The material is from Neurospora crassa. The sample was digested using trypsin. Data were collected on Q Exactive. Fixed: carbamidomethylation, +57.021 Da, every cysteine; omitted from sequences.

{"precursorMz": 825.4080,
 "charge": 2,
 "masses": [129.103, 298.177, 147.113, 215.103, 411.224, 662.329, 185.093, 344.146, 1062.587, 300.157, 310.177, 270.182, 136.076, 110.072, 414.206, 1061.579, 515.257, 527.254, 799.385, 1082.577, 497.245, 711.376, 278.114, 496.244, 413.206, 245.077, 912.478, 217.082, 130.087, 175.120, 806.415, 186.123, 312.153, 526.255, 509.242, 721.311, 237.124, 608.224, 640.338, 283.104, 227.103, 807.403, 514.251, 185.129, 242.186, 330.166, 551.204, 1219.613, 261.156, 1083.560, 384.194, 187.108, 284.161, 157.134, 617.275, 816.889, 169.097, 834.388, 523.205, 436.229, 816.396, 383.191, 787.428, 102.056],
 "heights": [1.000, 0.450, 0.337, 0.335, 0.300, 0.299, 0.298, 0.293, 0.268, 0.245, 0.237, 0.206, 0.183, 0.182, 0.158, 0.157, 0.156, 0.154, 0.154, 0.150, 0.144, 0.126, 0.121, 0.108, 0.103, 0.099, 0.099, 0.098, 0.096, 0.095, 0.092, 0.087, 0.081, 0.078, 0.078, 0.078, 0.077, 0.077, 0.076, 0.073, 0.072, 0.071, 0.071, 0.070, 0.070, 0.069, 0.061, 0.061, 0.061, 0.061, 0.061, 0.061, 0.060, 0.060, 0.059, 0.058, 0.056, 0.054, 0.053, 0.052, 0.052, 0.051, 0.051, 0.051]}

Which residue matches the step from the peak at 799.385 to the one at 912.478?
Gap 113.093: leucine or isoleucine (L/I), residue mass 113.084.

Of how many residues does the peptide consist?
Its length is 14 residues.

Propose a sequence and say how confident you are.
QGNMHGILHPENFR
Certainty: 90%

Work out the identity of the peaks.
imm. E (102.056) | imm. H (110.072) | y1 (175.120) | b3-NH3 (283.104) | y3 (436.229) | b5-NH3 (551.204) | b6-NH3 (608.224) | y5 (662.329) | b7-NH3 (721.311) | y6 (799.385) | precursor-H2O^2 (816.396) | precursor-NH3^2 (816.889) | b8-NH3 (834.388) | y7 (912.478) | y9 (1082.577) | y10 (1219.613)